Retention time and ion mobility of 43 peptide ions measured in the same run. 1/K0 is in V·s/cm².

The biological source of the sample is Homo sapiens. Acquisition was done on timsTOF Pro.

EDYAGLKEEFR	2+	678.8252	41.7	1.001
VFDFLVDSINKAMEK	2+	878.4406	73.1	1.081
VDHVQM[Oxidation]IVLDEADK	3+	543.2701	44.6	0.804
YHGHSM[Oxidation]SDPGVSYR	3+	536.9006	17.1	0.803
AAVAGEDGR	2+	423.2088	0.1	0.767
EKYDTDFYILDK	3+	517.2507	57.9	0.827
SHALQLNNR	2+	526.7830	15.0	0.854
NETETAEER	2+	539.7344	0.5	0.849
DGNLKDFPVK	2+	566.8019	37.2	0.903
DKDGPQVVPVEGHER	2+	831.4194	26.8	1.050
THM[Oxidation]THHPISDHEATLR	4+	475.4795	14.6	0.840
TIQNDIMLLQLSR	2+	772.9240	77.8	1.047
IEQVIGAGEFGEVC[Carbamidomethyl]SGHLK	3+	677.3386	58.0	0.948
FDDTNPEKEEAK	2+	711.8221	21.4	0.993
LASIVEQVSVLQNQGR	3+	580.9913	67.7	0.874
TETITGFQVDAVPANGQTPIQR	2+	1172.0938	65.9	1.306
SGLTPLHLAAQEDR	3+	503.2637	44.8	0.781
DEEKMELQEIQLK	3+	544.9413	53.5	0.831
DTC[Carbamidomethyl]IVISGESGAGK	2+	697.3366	39.1	0.968
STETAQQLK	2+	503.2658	12.7	0.840
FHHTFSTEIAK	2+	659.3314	26.9	0.958
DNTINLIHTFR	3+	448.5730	57.4	0.793
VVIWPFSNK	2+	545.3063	72.2	0.856
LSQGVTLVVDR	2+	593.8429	47.2	0.921
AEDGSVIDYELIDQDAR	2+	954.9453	67.0	1.132
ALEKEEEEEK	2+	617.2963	7.8	0.933
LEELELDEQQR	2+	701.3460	45.3	0.976
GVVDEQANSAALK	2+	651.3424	33.3	0.973
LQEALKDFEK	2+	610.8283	37.4	0.959
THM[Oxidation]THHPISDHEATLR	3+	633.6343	14.6	0.884
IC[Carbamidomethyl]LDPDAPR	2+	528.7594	40.0	0.862
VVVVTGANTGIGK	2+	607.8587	39.3	0.934
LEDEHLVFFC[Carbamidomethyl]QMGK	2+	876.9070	65.1	1.067
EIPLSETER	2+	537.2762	34.4	0.887
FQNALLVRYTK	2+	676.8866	45.8	1.017
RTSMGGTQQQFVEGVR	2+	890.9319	43.3	1.080
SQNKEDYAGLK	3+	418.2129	17.7	0.768
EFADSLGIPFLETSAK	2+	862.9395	92.0	1.085
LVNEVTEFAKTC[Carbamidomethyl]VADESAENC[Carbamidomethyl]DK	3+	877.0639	58.8	0.979
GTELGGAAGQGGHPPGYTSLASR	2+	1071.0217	40.4	1.294
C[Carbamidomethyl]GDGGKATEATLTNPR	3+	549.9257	31.0	0.833
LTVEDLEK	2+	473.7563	44.2	0.856
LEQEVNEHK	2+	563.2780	7.6	0.883